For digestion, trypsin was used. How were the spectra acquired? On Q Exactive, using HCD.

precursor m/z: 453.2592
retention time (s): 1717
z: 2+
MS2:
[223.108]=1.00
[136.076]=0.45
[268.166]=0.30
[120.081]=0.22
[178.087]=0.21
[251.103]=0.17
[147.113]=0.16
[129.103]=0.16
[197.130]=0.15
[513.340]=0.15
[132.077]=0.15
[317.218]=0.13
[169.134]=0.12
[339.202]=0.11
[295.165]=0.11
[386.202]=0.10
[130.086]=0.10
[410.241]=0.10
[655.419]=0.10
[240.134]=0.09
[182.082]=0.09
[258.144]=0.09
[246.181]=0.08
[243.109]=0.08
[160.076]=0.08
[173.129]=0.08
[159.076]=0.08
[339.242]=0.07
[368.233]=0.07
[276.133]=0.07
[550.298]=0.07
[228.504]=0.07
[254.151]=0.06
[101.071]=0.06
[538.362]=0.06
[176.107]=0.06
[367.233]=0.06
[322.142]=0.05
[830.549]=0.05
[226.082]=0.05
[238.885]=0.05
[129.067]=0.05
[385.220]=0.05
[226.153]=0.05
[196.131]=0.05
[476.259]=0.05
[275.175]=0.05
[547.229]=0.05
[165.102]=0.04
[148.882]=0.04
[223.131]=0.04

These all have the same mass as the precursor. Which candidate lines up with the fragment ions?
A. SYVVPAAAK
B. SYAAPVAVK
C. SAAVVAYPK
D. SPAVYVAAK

SYAAPVAVK, option B. Tally of matched b and y ions: 3 for A, 7 for B, 2 for C and 1 for D.

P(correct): 99%
Fragment matches:
- 147.113: y1
- 246.181: y2
- 317.218: y3
- 513.340: y5
- 655.419: y7
- 251.103: b2
- 322.142: b3
- 129.103: y1-H2O
- 130.086: y1-NH3
- 223.108: a2
- 169.134: internal PV-CO
- 197.130: internal PV
- 240.134: internal AAP
- 268.166: internal APV
- 339.202: internal AAPV
- 367.233: internal PVAV
- 136.076: Imm-Y